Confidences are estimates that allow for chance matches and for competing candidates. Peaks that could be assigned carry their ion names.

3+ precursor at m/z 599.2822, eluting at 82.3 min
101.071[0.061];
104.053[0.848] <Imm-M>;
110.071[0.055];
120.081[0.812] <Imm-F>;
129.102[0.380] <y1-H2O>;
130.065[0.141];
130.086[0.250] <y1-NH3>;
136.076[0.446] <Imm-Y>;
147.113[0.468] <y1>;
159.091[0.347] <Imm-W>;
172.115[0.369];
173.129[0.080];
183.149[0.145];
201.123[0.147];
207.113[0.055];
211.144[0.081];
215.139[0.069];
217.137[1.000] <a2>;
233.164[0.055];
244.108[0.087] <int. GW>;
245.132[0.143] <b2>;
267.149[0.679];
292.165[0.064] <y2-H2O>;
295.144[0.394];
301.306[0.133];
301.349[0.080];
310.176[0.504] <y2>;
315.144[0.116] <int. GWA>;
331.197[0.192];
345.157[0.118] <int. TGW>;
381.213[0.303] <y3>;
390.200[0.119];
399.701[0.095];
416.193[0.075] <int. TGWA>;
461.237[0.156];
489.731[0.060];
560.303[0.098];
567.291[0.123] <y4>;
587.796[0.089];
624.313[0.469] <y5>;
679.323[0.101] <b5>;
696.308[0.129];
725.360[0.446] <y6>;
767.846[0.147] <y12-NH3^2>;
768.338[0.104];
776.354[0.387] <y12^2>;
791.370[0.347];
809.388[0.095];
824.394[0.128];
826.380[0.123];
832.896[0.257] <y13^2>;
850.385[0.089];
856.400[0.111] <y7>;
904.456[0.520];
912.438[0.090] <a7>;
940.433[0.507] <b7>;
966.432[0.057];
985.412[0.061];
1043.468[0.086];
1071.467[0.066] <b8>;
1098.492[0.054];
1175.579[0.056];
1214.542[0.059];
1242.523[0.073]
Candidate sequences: {"MLYRDFNMTGWAYK": "very strong"}
Mods: none | Cleavages seen: 10 of 13 | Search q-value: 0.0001 | Protein: Protein phosphatase 1H (Ppm1h, Q3UYC0) | Species: Mus musculus | Observed mass: 1794.825 Da | Residues the ladder does not order: Y3-D5, F6-N7

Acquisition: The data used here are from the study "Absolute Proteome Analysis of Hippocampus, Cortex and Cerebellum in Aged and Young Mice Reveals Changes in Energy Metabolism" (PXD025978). The origin of the sample is Mus musculus. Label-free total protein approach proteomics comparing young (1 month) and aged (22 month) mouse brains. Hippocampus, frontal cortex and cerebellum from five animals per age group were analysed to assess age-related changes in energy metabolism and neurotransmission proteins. Sample conditions: strain: C57BL/10J; extract: SDS lysate, MED FASP LysC and trypsin digest. Digestion was done with trypsin. Measured on Q Exactive HF (HCD).